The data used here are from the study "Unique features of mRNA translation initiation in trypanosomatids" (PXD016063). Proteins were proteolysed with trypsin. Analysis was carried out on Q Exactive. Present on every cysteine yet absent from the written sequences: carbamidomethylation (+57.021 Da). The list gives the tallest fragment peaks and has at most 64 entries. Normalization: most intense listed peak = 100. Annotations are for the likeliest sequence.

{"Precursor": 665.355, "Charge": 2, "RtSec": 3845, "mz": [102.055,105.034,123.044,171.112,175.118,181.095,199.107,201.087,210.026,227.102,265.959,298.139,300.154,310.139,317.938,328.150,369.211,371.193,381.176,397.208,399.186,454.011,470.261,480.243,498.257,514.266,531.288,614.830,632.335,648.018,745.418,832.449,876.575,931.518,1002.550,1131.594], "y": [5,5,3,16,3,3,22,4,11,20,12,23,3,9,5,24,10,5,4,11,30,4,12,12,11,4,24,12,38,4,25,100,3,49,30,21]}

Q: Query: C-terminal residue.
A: Residue: arginine (R).

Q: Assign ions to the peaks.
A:
mz,ion
175.118,y1 +R
531.288,y5
632.335,y6 +T
745.418,y7 +I
832.449,y8 +S
931.518,y9 +V
1002.550,y10 +A
1131.594,y11 +E
614.830,y12(2+) +P
199.107,b2 +TP
328.150,b3 +E
399.186,b4 +A
498.257,b5 +V
181.095,b2-18
310.139,b3-18
381.176,b4-18
480.243,b5-18
171.112,a2
300.154,a3
371.193,a4
470.261,a5
201.087,internal EA
227.102,internal PE
298.139,internal PEA
369.211,internal ITPG
397.208,internal PEAV
102.055,immonium E

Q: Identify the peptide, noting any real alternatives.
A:
1) TPEAVSITPGTTR (secure, 99%)

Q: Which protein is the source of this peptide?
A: G domain-containing protein (ECC02_002690, A0A7J6YBE2, Trypanosoma cruzi), residues 201 to 213.